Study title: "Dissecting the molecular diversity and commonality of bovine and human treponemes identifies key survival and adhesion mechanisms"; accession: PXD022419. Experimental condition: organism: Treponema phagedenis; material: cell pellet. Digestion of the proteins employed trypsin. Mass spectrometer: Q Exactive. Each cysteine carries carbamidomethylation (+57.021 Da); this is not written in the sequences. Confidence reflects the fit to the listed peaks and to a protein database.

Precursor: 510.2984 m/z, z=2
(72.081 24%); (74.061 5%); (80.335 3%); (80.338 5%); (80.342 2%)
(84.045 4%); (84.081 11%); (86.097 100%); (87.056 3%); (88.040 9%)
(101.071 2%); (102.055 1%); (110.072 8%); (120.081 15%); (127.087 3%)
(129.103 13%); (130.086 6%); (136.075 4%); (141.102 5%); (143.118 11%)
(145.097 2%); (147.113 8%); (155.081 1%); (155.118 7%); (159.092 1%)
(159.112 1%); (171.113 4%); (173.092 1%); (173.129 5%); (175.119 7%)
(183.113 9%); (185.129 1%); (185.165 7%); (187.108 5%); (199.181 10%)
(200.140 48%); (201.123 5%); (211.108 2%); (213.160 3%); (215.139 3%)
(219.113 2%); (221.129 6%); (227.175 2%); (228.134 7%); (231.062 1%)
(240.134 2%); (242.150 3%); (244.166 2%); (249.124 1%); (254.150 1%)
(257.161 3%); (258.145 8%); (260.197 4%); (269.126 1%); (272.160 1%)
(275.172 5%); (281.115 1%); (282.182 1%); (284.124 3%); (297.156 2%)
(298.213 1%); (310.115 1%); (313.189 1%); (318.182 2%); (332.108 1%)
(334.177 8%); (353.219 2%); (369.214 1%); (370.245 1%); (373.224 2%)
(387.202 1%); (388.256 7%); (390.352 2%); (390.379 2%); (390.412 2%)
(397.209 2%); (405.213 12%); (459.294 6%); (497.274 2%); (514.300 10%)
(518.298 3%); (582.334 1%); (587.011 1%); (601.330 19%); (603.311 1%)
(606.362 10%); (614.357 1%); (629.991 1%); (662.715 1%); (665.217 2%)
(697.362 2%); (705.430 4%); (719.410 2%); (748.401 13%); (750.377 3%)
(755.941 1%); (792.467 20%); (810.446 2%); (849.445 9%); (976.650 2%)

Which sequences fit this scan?
NISVFALQK
Conf.: firm, 99%

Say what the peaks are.
y1+ +K: 147.113
y2+ +Q: 275.172
y3+ +L: 388.256
y4+ +A: 459.294
y5+ +F: 606.362
y6+ +V: 705.430
y6++: 353.219
y7+ +S: 792.467
b2+ +NI: 228.134
y1-H2O+: 129.103
y1-NH3+: 130.086
y2-H2O+: 257.161
y2-NH3+: 258.145
y3-H2O+: 370.245
b2-NH3+: 211.108
b3-H2O+: 297.156
b4-NH3+: 397.209
a1+: 87.056
a2+: 200.140
SV-CO internal: 159.112
IS-CO internal: 173.129
IS-H2O internal: 183.113
AL internal: 185.129
SV internal: 187.108
IS internal: 201.123
FA internal: 219.113
LQ internal: 242.150
ALQ internal: 313.189
VFA internal: 318.182
SVF internal: 334.177
SVFA internal: 405.213
imm(V): 72.081
imm(Q-NH3): 84.045
imm(K-NH3): 84.081
imm(L/I): 86.097
imm(Q): 101.071
imm(F): 120.081

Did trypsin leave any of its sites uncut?
Missed cleavages: none.

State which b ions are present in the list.
b2.

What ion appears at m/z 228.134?
The signal at m/z 228.134 is annotated b2+: the first 2 residues (NI), charge 1+.

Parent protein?
Uncharacterized protein (FUT82_07795, A0A0B7GPS7, Treponema phagedenis), residues 159 to 167.